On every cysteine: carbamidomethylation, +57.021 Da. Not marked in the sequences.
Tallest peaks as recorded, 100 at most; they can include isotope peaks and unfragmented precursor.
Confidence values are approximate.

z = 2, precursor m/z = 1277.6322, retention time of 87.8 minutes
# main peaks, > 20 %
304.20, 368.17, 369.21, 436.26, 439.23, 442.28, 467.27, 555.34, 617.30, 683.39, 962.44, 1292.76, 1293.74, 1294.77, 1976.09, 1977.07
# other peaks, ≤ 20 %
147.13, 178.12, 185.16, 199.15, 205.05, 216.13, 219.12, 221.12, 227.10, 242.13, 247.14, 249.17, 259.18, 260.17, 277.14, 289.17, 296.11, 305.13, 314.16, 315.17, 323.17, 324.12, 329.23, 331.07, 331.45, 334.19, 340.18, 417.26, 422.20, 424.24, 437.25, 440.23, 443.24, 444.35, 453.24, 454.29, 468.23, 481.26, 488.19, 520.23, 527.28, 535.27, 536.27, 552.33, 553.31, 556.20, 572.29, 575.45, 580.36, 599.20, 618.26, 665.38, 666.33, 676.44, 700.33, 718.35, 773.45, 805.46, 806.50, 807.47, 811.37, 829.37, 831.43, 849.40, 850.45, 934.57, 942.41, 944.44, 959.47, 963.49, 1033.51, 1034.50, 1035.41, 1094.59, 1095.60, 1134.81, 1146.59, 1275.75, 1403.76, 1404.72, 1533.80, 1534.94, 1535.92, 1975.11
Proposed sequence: YGFVLPESQIQPTCEETMLAIK, very high
PTMs: only the fixed ones; Molecular formula: C114H180N26O36S2; Precursor error: +0.1 ppm; Bond coverage: 16 of 21; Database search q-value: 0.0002; Precursor neutral mass: 2553.250 Da; Order not shown by the fragments: Y1-G2, P6-S8, P12-T13, M18-L19
What each peak is: 368.17 (b3), 1292.76 (y11), 1293.74 (y11 isotope), 439.23 (a4), 369.21 (b3 isotope), 467.27 (b4), 1403.76 (y12-NH3), 552.33 (a5), 221.12 (b2), 314.16 (y3-NH3), 831.43 (y14 2+), 1404.72 (y12-NH3 isotope), 331.45 (y3), 575.45 (y5), 934.57 (y8), 1534.94 (y13 isotope), 1975.11 (y17), 340.18 (a3), 1533.80 (y13), 805.46 (y7), 260.17 (y2), 580.36 (b5), 676.44 (y6), 147.13 (y1), 1094.59 (y9), 242.13 (y2-H2O), 1134.81 (b10)

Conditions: The digesting enzyme was trypsin. Dissociation method: HCD. Fragment tolerance: 0.5 m/z.